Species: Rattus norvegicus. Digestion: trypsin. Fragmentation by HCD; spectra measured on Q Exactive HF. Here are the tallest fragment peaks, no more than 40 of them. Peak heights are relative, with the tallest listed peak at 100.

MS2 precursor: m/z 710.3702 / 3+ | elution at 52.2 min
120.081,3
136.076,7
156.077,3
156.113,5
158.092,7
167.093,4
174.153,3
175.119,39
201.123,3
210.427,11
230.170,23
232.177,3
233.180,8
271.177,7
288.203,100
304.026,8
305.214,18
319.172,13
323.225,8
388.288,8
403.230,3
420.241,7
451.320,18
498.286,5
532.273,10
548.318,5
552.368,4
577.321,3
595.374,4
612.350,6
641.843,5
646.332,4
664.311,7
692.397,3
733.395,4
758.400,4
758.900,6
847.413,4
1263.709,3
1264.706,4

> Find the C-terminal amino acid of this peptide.
Arginine (R).

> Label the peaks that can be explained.
175.119 y1 +R; 288.203 y2 +I; 403.230 y3 +D; 532.273 y4 +E; 847.413 y7 +LSD; 733.395 y10 2+ +GK[+304.2071]E; 420.241 b1 +[+304.2071]-D; 664.311 b3 +ED; 577.321 b5 2+ +GK[+304.2071]; 641.843 b6 2+ +E; 158.092 y1-NH3; 271.177 y2-NH3; 201.123 int(LS); 305.214 cleaved tag

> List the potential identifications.
[+304.2071]-DEDGK[+304.2071]ELSDEDIR
Match confidence: 0.99